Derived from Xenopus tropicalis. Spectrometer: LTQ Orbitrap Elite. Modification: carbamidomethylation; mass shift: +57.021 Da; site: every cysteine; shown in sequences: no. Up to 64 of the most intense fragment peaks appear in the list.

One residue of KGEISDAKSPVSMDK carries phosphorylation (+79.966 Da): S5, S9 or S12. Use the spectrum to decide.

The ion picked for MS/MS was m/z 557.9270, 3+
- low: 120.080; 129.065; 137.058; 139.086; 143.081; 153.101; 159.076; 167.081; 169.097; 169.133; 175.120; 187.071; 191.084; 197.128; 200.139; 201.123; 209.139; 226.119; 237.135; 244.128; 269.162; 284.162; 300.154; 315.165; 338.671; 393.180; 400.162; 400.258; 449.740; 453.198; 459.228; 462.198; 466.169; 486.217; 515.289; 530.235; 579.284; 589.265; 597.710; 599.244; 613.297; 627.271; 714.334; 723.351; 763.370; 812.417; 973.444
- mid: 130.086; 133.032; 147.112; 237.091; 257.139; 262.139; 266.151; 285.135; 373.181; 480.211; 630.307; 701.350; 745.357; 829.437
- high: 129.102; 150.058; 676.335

The position is S9, as in KGEISDAKS[Phospho]PVSMDK. The assignment to S9 agrees with y6 2+ at 338.671, y4 at 480.211 and y6 at 676.335, while the assignment to S12 does not. Ion(s) b5 at 515.289, b7 at 701.350 and b8 at 829.437: match for S9, no match for S5.

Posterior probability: 0.99
Fragment ions: {"y1": 147.112, "y2": 262.139, "y3": 393.180, "y4": 480.211, "y5": 579.284, "y6": 676.335, "y6 2+": 338.671, "y8 2+": 486.217, "b3": 315.165, "b5": 515.289, "b6": 630.307, "b7": 701.350, "b8": 829.437, "y1-H2O": 129.102, "y1-NH3": 130.086, "y2-H2O": 244.128, "y4-H2O": 462.198, "y7-H3PO4": 745.357, "y7-H3PO4 2+": 373.181, "y14-H3PO4 2+": 723.351, "b2-NH3": 169.097, "b8-NH3": 812.417, "b9-H3PO4 2+": 449.740, "b14-H3PO4 2+": 714.334, "int. GE-CO": 159.076, "int. PV-CO": 169.133, "int. GE": 187.071, "int. PV": 197.128, "int. AK": 200.139, "int. IS": 201.123, "int. PVS-H2O": 266.151, "int. PVS": 284.162, "int. GEI": 300.154, "int. PVSMD": 530.235}